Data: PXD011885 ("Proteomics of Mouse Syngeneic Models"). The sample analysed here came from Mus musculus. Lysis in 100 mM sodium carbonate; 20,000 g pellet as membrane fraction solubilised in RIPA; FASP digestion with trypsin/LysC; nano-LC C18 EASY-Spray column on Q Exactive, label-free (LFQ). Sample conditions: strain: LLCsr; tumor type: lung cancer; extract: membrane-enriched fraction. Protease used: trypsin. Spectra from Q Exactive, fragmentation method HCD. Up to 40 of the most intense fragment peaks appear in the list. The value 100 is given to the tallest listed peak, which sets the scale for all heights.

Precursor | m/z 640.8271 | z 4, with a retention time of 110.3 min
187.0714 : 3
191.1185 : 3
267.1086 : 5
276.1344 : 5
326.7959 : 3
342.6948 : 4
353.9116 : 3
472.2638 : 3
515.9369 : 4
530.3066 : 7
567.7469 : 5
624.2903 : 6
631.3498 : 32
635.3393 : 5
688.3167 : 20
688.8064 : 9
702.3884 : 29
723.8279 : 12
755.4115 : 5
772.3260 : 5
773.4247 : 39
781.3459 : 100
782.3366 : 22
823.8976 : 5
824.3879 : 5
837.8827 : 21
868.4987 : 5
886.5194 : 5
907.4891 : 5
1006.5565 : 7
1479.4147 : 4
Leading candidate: HEEGLDTSHQLQADILAATQNLR
P(correct): 0.99
Calculated monoisotopic mass: 2559.2677 Da | Error: +4.5 ppm | Bonds covered: 12 of 22 | Taxon: Mus musculus | Order not fixed by the main ion series: H1-E2, E3-T7, S8-Q10, Q20-R23
Ions assigned: 187.07 -> int. EG, 267.11 -> b2, 342.69 -> y6-H2O^2+, 530.31 -> y4, 567.75 -> b10^2+, 624.29 -> b11^2+, 631.35 -> y5, 688.32 -> b12^2+, 702.39 -> y6, 723.83 -> b13^2+, 755.41 -> y7-H2O, 773.42 -> y7, 781.35 -> b14^2+, 782.34 -> b7, 837.88 -> b15^2+, 868.50 -> y8-H2O, 886.52 -> y8